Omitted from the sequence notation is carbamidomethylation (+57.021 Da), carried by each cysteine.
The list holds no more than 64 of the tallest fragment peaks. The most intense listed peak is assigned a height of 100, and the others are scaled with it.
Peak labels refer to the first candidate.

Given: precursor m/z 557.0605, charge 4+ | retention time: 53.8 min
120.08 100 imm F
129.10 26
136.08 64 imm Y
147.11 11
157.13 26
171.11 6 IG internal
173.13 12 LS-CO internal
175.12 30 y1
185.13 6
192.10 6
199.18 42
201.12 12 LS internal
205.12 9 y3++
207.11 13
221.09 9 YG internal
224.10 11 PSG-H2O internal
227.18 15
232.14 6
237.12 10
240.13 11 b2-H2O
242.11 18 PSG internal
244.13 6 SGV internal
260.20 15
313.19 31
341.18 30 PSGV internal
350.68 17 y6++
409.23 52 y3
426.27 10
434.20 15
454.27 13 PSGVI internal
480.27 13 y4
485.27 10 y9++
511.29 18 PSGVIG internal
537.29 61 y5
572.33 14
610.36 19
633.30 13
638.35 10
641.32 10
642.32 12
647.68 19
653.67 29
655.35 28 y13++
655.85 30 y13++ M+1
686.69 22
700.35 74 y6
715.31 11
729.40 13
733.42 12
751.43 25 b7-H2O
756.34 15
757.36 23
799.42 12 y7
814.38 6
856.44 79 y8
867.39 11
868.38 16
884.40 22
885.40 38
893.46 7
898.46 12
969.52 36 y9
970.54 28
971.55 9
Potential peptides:
* (ac)-SKLPTLSFPSGVIGVYGAPHR, probability 90%
Monoisotopic mass: 2224.2004 Da | Share of listed intensity explained: 57% | Organism: Homo sapiens | Measured neutral mass: 2224.213 Da

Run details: Material from Homo sapiens was analysed. Digestion of the proteins employed trypsin. Dissociation method: HCD.